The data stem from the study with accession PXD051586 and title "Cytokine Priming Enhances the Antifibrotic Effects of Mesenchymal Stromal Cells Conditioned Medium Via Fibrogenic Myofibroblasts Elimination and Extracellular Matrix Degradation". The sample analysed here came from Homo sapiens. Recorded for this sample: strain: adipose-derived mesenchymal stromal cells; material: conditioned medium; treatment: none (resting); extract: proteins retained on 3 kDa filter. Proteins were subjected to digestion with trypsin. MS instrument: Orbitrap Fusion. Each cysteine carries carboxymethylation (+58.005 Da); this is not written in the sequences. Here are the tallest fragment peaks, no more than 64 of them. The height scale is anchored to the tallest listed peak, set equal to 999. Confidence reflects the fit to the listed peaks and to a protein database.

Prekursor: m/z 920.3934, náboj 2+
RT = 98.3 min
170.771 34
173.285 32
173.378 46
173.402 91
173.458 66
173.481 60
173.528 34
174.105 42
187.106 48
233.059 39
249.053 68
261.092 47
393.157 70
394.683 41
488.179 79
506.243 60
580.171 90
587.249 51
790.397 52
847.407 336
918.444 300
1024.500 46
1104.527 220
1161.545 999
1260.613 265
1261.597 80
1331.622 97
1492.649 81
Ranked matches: {"SCVCAVGWAGNGILCGR": "secure, 99%"}
Modifications: only the fixed ones
Precursor error: -1.5 ppm
Explained intensity: 76%
Bonds covered: 10 of 16
Measured neutral mass: 1838.772 Da
Peak identities:
393.157 → y3
506.243 → y4
790.397 → y7
847.407 → y8
918.444 → y9
1104.527 → y10
1161.545 → y11
1260.613 → y12
1492.649 → y14
249.053 → b2
580.171 → b5
233.059 → int(CA)
261.092 → int(CV)